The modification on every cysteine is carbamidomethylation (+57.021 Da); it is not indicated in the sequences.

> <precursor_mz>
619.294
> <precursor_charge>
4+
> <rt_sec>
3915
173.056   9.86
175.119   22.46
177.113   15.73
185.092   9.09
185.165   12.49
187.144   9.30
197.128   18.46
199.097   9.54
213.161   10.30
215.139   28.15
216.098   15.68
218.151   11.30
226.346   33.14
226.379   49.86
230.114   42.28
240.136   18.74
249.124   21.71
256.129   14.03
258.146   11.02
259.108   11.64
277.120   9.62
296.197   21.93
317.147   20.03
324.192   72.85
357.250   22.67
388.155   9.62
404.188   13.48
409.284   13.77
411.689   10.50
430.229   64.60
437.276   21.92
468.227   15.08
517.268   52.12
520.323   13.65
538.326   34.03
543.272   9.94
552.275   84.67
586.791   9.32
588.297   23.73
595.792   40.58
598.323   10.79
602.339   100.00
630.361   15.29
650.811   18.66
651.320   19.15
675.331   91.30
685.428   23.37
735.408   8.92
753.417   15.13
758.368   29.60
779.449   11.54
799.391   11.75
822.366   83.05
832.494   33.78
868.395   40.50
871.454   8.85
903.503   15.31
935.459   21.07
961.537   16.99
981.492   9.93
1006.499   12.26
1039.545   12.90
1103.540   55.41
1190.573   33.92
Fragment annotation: y1 at 175.12, y3 at 404.19, y4 at 517.27, y5 at 630.36, y10 2+ at 588.30, b7 at 799.39
Rank 1: LGQLEEELEEEQSNSELLNDR (confidence 0.90)
Matched intensity: 8%
Backbone bonds with an ion: 6 of 20
From protein: Myosin-14 (MYH14, Q7Z406)
Residues: 1755-1775
Organism: Homo sapiens
Stretches of unproven order: L1-E7, L8-E11, Q12-E16, N19-D20

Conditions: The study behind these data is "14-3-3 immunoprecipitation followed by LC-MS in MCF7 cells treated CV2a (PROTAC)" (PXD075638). Origin (species): Homo sapiens. The sample: strain: MCF7; material: cells; extract: pan-14-3-3 immunoprecipitation. The sample was digested using trypsin. Spectra were recorded on Orbitrap Exploris 480 using HCD fragmentation.